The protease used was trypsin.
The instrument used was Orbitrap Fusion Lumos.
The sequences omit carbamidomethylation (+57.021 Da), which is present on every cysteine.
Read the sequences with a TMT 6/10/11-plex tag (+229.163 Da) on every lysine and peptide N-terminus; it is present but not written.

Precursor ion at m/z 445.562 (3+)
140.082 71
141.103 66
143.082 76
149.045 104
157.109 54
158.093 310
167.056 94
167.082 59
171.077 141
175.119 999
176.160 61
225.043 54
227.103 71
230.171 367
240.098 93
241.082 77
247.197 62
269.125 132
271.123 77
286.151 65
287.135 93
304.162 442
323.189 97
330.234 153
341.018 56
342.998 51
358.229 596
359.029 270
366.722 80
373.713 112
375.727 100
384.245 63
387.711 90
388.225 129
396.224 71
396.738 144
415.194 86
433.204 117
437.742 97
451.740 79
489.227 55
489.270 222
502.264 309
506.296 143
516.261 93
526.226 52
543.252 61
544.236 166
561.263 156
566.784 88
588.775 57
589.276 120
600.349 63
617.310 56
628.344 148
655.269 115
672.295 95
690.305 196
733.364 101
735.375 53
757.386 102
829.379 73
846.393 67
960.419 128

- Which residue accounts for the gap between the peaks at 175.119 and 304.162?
  The gap equals 129.043 and corresponds to glutamate (E), which has a residue mass of 129.043.

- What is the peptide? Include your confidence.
  1. QMREQEER, probability 99%

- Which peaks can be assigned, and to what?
  175.119	y1
304.162	y2
433.204	y3
561.263	y4
690.305	y5
489.227	y7^2+
358.229	b1
489.270	b2
323.189	b3^2+
387.711	b4^2+
451.740	b5^2+
516.261	b6^2+
157.109	y1-18
158.093	y1-17
286.151	y2-18
287.135	y2-17
415.194	y3-18
543.252	y4-18
544.236	y4-17
672.295	y5-18
829.379	y6-17
960.419	y7-17
628.344	b3-17
757.386	b4-17
330.234	a1
230.171	cleaved tag

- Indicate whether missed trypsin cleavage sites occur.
  1; cleavage was missed after R3.

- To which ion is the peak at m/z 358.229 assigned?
  The identity of the m/z 358.229 peak is b1: the first residue (Q), charge 1+.

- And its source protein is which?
  Glial fibrillary acidic protein (Gfap, P03995), residues 306 to 313.

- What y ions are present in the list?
  y1, y2, y3, y4, y5 and y7.